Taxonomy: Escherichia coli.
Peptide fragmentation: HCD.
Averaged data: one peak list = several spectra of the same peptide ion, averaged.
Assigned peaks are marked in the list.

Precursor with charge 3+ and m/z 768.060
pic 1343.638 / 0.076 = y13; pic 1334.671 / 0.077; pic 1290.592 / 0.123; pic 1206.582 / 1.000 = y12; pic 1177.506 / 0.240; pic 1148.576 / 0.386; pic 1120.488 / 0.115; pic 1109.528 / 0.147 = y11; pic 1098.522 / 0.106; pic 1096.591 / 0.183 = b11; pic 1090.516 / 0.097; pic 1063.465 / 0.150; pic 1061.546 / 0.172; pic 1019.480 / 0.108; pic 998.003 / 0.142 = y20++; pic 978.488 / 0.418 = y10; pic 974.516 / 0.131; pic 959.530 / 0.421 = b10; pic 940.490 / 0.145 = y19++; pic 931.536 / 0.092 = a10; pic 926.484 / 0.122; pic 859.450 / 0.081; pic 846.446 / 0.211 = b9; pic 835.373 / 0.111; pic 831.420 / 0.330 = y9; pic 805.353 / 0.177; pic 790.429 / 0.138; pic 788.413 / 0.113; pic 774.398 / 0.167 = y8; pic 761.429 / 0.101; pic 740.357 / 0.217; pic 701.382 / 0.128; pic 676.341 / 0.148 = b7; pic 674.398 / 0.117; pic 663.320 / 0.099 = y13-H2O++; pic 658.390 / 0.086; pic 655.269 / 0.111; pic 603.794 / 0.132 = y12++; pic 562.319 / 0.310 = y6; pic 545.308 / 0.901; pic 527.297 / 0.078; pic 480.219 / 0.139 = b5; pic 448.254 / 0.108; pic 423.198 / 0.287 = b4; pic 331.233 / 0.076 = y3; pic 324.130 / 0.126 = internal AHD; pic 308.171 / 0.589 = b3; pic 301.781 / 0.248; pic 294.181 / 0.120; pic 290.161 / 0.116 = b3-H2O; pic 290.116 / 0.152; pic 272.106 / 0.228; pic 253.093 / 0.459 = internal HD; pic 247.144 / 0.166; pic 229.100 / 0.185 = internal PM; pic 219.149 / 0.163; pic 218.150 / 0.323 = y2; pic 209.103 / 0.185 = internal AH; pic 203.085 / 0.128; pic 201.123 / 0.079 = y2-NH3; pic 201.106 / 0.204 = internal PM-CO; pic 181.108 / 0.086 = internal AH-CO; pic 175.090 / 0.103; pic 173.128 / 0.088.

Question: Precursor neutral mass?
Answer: It is 2301.158 Da, since (m/z − 1.00728) × 3 gives that value.

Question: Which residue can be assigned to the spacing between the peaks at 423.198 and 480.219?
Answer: A difference of 57.021 is observed; it matches glycine (G), residue mass 57.021.

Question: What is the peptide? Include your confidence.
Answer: VAHDGPVLGLHPMFGPDSGSLAK
Match confidence: 99%

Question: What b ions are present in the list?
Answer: b3, b4, b5, b7, b9, b10 and b11.